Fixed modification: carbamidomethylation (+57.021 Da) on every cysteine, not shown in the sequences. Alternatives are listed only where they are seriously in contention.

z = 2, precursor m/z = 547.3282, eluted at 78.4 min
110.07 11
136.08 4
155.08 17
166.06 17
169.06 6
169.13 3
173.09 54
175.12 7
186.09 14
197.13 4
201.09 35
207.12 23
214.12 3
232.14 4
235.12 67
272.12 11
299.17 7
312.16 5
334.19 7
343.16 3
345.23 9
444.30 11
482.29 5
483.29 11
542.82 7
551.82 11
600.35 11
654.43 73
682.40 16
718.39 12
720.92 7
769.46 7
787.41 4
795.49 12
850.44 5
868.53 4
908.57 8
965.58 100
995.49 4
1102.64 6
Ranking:
* GQLLSLHLGR, 99%
Modified residues: none
Calculated mass: 1092.6404 Da
Mass error: +1.3 ppm
Cleavages seen: 7 of 9
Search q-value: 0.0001
Organism: Mycobacterium tuberculosis
Stretches of unproven order: G1-Q2, S5-L6
Matched peaks: 175.12 y1; 232.14 y2; 345.23 y3; 482.29 y4; 682.40 y6; 795.49 y7; 908.57 y8; 186.09 b2; 299.17 b3; 169.06 b2-NH3; 110.07 H immonium
Apparently also in the isolation window: AEAAVPHPVDPIVLGR/3 at m/z 547.64, with 201.09 b2; 272.12 b3; 343.16 b4; 444.30 y4; 654.43 y6; 769.46 y7; 868.53 y8; 965.58 y9; 1102.64 y10

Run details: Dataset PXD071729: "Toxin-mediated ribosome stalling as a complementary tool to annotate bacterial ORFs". The specimen is from Mycobacterium tuberculosis H37Rv. Protease for the digest: trypsin. Measured on Orbitrap Eclipse.